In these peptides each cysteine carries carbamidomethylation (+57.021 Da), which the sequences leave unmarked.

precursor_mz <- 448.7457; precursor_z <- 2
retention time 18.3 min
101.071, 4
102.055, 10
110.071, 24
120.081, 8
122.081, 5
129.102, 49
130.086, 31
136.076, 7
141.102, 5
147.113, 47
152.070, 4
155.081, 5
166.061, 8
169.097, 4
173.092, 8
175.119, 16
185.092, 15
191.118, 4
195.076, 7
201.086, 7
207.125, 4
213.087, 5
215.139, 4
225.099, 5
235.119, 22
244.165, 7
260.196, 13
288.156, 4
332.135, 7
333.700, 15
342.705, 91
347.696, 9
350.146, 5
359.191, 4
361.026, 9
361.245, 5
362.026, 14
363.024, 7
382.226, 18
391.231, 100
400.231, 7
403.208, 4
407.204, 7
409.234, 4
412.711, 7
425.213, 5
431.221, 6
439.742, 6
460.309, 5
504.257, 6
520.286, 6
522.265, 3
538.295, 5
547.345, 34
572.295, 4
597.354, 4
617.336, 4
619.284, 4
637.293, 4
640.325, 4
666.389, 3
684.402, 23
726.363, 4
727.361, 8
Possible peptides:
1. DPHSVTLK [0.99]
Modified residues: none
Theoretical neutral mass: 895.4763 Da
Matched intensity: 71%
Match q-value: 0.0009
Protein: Lipoxygenase (AXG93_4776s1140, A0A176VTJ9)
Location: 96-103
Protein's organism: Marchantia polymorpha
Residues the ladder does not order: none
Fragment assignments:
* 147.113 = y1 +K
* 260.196 = y2 +L
* 361.245 = y3 +T
* 460.309 = y4 +V
* 547.345 = y5 +S
* 684.402 = y6 +H
* 342.705 = y6^2
* 391.231 = y7^2 +P
* 213.087 = b2 +DP
* 350.146 = b3 +H
* 637.293 = b6 +SVT
* 129.102 = y1-18
* 130.086 = y1-17
* 666.389 = y6-18
* 333.700 = y6-18^2
* 382.226 = y7-18^2
* 195.076 = b2-18
* 332.135 = b3-18
* 619.284 = b6-18
* 185.092 = a2
* 439.742 = precursor-18^2
* 207.125 = internal PH-28
* 215.139 = internal TL
* 225.099 = internal HS
* 235.119 = internal PH
* 288.156 = internal SVT
* 425.213 = internal HSVT
* 522.265 = internal PHSVT
* 110.071 = Imm-H

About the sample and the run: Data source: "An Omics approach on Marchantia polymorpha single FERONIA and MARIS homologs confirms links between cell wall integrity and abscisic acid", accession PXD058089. Taxon: Marchantia polymorpha. Sample conditions: run type: fraction series; material: thallus with rhizoids; pooled conditions: Tak-1, Tak-2, Mpfer-1, Mpmri-1; extract: strong cation exchange fractionation; fraction: SCX fraction 6. Proteins were digested with trypsin. The peptide ions were fragmented by HCD; the mass spectrometer was Q Exactive Plus.